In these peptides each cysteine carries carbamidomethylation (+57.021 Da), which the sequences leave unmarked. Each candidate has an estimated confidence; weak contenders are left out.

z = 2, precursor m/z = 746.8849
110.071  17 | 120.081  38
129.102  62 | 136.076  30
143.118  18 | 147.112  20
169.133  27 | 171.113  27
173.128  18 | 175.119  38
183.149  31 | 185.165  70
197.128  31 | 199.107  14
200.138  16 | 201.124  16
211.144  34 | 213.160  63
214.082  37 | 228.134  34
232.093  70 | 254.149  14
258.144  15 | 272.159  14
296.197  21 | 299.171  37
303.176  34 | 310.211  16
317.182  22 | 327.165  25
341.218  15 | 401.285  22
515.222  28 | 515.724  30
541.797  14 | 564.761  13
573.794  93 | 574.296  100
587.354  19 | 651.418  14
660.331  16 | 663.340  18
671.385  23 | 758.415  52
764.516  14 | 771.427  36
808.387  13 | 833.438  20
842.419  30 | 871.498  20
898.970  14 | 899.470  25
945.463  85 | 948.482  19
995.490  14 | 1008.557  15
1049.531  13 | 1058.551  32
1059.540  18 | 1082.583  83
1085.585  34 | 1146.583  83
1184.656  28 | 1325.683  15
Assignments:
| m/z | ion |
|---|---|
| 175.119 | y1 |
| 303.176 | y2 |
| 660.331 | y5 |
| 945.463 | y8 |
| 1058.551 | y9 |
| 171.113 | b2 |
| 272.159 | b3 |
| 833.438 | b8 |
| 254.149 | b3-H2O |
| 143.118 | a2 |
| 136.076 | imm. Y |
Hits:
  VATYLGEVLEDQR (99%)
Elemental formula: C65H105N17O23
Bonds covered: 7 of 12
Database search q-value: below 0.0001
Another precursor seems to contribute: VLLNLGDSVTTDHISPAGSIAR (3+), giving b2 213.160, y7 671.385, y8 758.415, y9 871.498, y10 1008.557, y13 1325.683

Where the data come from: The analysed material came from Nasonia vitripennis. Cleaved with trypsin. Data acquired on Q Exactive HF.